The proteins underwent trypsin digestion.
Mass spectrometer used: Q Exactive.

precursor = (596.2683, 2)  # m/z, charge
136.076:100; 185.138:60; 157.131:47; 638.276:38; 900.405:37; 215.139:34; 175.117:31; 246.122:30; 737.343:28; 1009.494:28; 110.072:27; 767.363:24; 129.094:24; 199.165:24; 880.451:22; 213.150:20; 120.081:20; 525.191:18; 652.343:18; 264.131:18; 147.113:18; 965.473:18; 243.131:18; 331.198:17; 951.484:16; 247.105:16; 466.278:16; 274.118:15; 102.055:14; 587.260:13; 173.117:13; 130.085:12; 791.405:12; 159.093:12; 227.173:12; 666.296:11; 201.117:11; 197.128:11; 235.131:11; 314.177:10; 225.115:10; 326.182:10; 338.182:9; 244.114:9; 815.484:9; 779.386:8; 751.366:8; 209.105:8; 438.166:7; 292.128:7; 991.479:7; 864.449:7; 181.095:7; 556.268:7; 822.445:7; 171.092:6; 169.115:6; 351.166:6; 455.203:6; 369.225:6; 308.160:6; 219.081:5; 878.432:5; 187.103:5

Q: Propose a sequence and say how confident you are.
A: QYYVLC(+45.99)NSR
ID confidence: 99%

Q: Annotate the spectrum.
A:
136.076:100 [imm Y]; 185.138:60 [none]; 157.131:47 [none]; 638.276:38 [y(5)]; 900.405:37 [y(7)]; 215.139:34 [none]; 175.117:31 [y(1)]; 246.122:30 [none]; 737.343:28 [y(6)]; 1009.494:28 [none]; 110.072:27 [none]; 767.363:24 [none]; 129.094:24 [none]; 199.165:24 [none]; 880.451:22 [none]; 213.150:20 [none]; 120.081:20 [none]; 525.191:18 [y(4)]; 652.343:18 [none]; 264.131:18 [a(2)]; 147.113:18 [none]; 965.473:18 [none]; 243.131:18 [none]; 331.198:17 [none]; 951.484:16 [none]; 247.105:16 [none]; 466.278:16 [none]; 274.118:15 [b(2)-H2O]; 102.055:14 [none]; 587.260:13 [precursor-H2O++]; 173.117:13 [none]; 130.085:12 [none]; 791.405:12 [none]; 159.093:12 [none]; 227.173:12 [none]; 666.296:11 [none]; 201.117:11 [none]; 197.128:11 [none]; 235.131:11 [none]; 314.177:10 [none]; 225.115:10 [none]; 326.182:10 [none]; 338.182:9 [none]; 244.114:9 [none]; 815.484:9 [none]; 779.386:8 [none]; 751.366:8 [none]; 209.105:8 [none]; 438.166:7 [b(3)-NH3]; 292.128:7 [b(2)]; 991.479:7 [none]; 864.449:7 [none]; 181.095:7 [none]; 556.268:7 [none]; 822.445:7 [none]; 171.092:6 [none]; 169.115:6 [none]; 351.166:6 [none]; 455.203:6 [none]; 369.225:6 [none]; 308.160:6 [none]; 219.081:5 [none]; 878.432:5 [none]; 187.103:5 [none]

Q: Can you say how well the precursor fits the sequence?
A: Using the theoretical m/z of 596.2679, one obtains an error of +0.7 ppm.

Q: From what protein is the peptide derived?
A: RNA helicase (DDX19, A0A8V0ZEN5), residues 310 to 318 (shared; other genes: 1).